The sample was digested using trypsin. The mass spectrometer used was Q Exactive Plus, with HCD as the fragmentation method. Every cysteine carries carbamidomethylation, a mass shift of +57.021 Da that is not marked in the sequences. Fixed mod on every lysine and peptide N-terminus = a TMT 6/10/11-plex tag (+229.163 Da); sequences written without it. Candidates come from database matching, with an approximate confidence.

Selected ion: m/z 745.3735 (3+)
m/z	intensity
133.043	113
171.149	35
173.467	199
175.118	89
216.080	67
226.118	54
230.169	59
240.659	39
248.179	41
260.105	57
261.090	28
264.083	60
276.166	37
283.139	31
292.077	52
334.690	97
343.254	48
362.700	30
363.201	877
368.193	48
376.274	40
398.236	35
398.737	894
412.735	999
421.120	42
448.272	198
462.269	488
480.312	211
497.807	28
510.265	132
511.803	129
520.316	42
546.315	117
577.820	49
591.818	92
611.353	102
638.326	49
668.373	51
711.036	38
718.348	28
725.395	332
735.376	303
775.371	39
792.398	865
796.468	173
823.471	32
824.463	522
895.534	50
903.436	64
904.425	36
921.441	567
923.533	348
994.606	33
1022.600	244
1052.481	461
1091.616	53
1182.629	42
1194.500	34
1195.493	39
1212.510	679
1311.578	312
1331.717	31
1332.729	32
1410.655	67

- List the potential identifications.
  LHMGGVVVCMEGPQFSTR (confidence 99%)

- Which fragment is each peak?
  175.118 → y(1)+
276.166 → y(2)+
363.201 → y(3)+
510.265 → y(4)+
638.326 → y(5)+
735.376 → y(6)+
368.193 → y(6)++
792.398 → y(7)+
921.441 → y(8)+
1052.481 → y(9)+
1212.510 → y(10)+
1311.578 → y(11)+
1410.655 → y(12)+
343.254 → b(1)+
480.312 → b(2)+
240.659 → b(2)++
611.353 → b(3)+
668.373 → b(4)+
334.690 → b(4)++
725.395 → b(5)+
824.463 → b(6)+
412.735 → b(6)++
923.533 → b(7)+
462.269 → b(7)++
1022.600 → b(8)+
511.803 → b(8)++
1182.629 → b(9)+
591.818 → b(9)++
718.348 → y(6)-NH3+
775.371 → y(7)-NH3+
903.436 → y(8)-H2O+
1194.500 → y(10)-H2O+
1195.493 → y(10)-NH3+
796.468 → a(6)+
895.534 → a(7)+
994.606 → a(8)+
226.118 → int PQ
260.105 → int VC
261.090 → int ME
264.083 → int CM-CO
283.139 → int GPQ
292.077 → int CM
421.120 → int CME
133.043 → C(cam) immonium
230.169 → tag ion